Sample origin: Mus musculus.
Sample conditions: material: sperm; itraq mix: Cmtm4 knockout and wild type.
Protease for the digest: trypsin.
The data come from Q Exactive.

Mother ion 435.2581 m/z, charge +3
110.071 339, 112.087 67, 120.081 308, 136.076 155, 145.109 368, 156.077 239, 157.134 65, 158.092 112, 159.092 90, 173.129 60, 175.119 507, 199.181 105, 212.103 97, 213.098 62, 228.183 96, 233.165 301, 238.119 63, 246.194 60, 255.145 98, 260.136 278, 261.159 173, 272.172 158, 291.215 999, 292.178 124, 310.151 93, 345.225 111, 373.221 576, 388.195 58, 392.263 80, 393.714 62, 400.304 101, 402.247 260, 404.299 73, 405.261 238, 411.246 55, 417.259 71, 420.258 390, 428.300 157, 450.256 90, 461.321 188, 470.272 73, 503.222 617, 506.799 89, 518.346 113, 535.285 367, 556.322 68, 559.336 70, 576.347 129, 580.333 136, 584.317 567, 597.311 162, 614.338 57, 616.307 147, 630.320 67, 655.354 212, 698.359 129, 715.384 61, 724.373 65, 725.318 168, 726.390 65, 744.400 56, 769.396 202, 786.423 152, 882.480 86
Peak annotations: 175.12: y1 +R, 272.17: y2 +P, 614.34: y5 +GER, 715.38: y6 +T, 786.42: y7 +A, 393.71: y7++, 450.26: y8++ +I, 506.80: y9++ +L, 292.18: b1 +(itraq4)-F, 405.26: b2 +L, 518.35: b3 +I, 158.09: y1-NH3, 255.15: y2-NH3, 411.25: y3-NH3, 597.31: y5-NH3, 698.36: y6-NH3, 769.40: y7-NH3, 882.48: y8-NH3, 556.32: b9-H2O++, 112.09: imm. R-NH3, 120.08: imm. F, 145.11: tag ion
Proposed peptides:
#1 (itraq4)-FLIATGERPR - 0.99
Modified residues: an iTRAQ 4-plex tag on the N-terminus
Formula: C56[13C]3H98N17[15N]O15
Calculated monoisotopic mass: 1302.7530 Da
Precursor mass error: -0.4 ppm
From protein: Thioredoxin reductase 1, cytoplasmic (Txnrd1, Q9JMH6)
Location: 271-280
Order not shown by the fragments: G6-R8